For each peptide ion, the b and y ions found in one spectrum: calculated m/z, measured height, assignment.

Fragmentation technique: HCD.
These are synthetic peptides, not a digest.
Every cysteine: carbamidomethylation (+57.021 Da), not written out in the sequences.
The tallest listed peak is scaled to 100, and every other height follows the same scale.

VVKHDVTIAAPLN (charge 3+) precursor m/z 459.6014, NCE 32
133.061 ... 100% = y1
199.144 ... 6% = b2
246.145 ... 3% = y2
343.198 ... 5% = y3
390.224 ... 5% = b7^2
446.766 ... 7% = b8^2
482.285 ... 17% = b9^2
517.803 ... 17% = b10^2
566.330 ... 3% = b11^2
579.325 ... 4% = b5
678.393 ... 3% = b6
779.441 ... 5% = b7
892.525 ... 4% = b8
963.562 ... 7% = b9
1034.599 ... 14% = b10

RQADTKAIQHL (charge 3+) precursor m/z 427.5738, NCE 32
132.102 ... 5% = y1
269.161 ... 36% = y2
285.167 ... 3% = b2
355.221 ... 7% = y6^2
356.204 ... 6% = b3
386.209 ... 8% = b7^2
397.219 ... 7% = y3
405.745 ... 12% = y7^2
442.751 ... 2% = b8^2
471.231 ... 100% = b4
506.780 ... 2% = b9^2
510.303 ... 7% = y4
572.279 ... 19% = b5
575.310 ... 9% = b10^2
581.341 ... 39% = y5
700.374 ... 5% = b6
709.436 ... 3% = y6
771.411 ... 1% = b7
1012.553 ... 2% = b9

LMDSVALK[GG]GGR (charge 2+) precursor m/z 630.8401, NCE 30
175.119 ... 4% = y1
232.140 ... 2% = y2
245.132 ... 17% = b2
289.162 ... 25% = y3
358.214 ... 1% = y6^2
360.159 ... 16% = b3
407.748 ... 2% = y7^2
447.191 ... 9% = b4
451.264 ... 2% = y8^2
508.778 ... 7% = y9^2
531.300 ... 28% = y4
546.259 ... 3% = b5
574.298 ... 9% = y10^2
617.296 ... 4% = b6
644.384 ... 35% = y5
715.421 ... 100% = y6
730.380 ... 1% = b7
814.489 ... 21% = y7
901.521 ... 30% = y8
972.518 ... 3% = b8
1016.548 ... 91% = y9
1147.589 ... 10% = y10

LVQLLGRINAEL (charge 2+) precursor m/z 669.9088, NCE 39
132.102 ... 44% = y1
213.160 ... 61% = b2
341.218 ... 90% = b3
454.302 ... 14% = b4
567.386 ... 4% = b5
715.410 ... 7% = y6
772.431 ... 100% = y7
780.509 ... 16% = b7
885.515 ... 96% = y8
998.599 ... 64% = y9
1007.636 ... 8% = b9
1078.673 ... 7% = b10
1126.658 ... 52% = y10
1207.716 ... 5% = b11
1225.726 ... 5% = y11

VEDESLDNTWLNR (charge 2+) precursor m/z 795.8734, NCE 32
175.119 ... 21% = y1
229.118 ... 53% = b2
289.162 ... 34% = y2
344.145 ... 41% = b3
402.246 ... 35% = y3
473.188 ... 7% = b4
560.220 ... 7% = b5
588.325 ... 40% = y4
673.304 ... 4% = b6
689.373 ... 25% = y5
788.331 ... 2% = b7
803.416 ... 68% = y6
918.443 ... 100% = y7
1031.527 ... 56% = y8
1118.559 ... 84% = y9
1247.601 ... 27% = y10
1362.628 ... 67% = y11
1491.671 ... 8% = y12

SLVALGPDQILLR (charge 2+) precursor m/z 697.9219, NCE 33
175.119 ... 8% = y1
201.123 ... 44% = b2
288.203 ... 4% = y2
300.192 ... 46% = b3
371.229 ... 31% = b4
401.287 ... 5% = y3
427.758 ... 9% = y7^2
456.269 ... 8% = y8^2
484.313 ... 4% = b5
512.811 ... 5% = y9^2
514.371 ... 3% = y4
541.334 ... 3% = b6
642.430 ... 16% = y5
757.457 ... 3% = y6
854.509 ... 40% = y7
911.531 ... 100% = y8
1024.615 ... 28% = y9
1095.652 ... 26% = y10
1194.720 ... 5% = y11

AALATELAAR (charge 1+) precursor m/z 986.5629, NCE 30
175.119 ... 100% = y1
246.156 ... 17% = y2
256.166 ... 19% = b3
317.193 ... 12% = y3
327.203 ... 21% = b4
428.250 ... 14% = b5
430.277 ... 86% = y4
557.293 ... 64% = b6
670.377 ... 32% = b7
731.405 ... 10% = y7
741.414 ... 26% = b8
812.451 ... 14% = b9

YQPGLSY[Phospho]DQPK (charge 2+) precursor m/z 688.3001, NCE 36
147.113 ... 11% = y1
244.166 ... 54% = y2
292.129 ... 43% = b2
372.224 ... 12% = y3
465.702 ... 2% = y7^2
487.251 ... 11% = y4
542.739 ... 70% = y9^2
730.281 ... 33% = y5
817.313 ... 57% = y6
930.397 ... 18% = y7
987.418 ... 55% = y8
1084.471 ... 100% = y9

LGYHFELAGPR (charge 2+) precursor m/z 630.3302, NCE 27
171.113 ... 4% = b2
175.119 ... 9% = y1
272.172 ... 4% = y2
329.193 ... 10% = y3
400.230 ... 14% = y4
463.746 ... 100% = y8^2
471.235 ... 25% = b4
513.314 ... 12% = y5
545.277 ... 33% = y9^2
573.788 ... 46% = y10^2
618.303 ... 10% = b5
642.357 ... 35% = y6
747.346 ... 10% = b6
789.425 ... 79% = y7
860.430 ... 4% = b7
926.484 ... 23% = y8
931.467 ... 9% = b8
988.489 ... 6% = b9
1089.548 ... 4% = y9

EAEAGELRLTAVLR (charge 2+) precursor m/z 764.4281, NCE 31
175.119 ... 78% = y1
201.087 ... 16% = b2
288.203 ... 8% = y2
330.130 ... 13% = b3
387.271 ... 4% = y3
458.309 ... 7% = y4
471.316 ... 61% = y8^2
559.356 ... 13% = y5
564.348 ... 7% = y10^2
571.296 ... 4% = b11^2
587.231 ... 6% = b6
599.867 ... 100% = y11^2
664.388 ... 5% = y12^2
672.440 ... 20% = y6
699.907 ... 67% = y13^2
856.416 ... 4% = b8
969.500 ... 3% = b9
1070.548 ... 4% = b10
1141.585 ... 11% = b11
1240.653 ... 16% = b12
1353.737 ... 37% = b13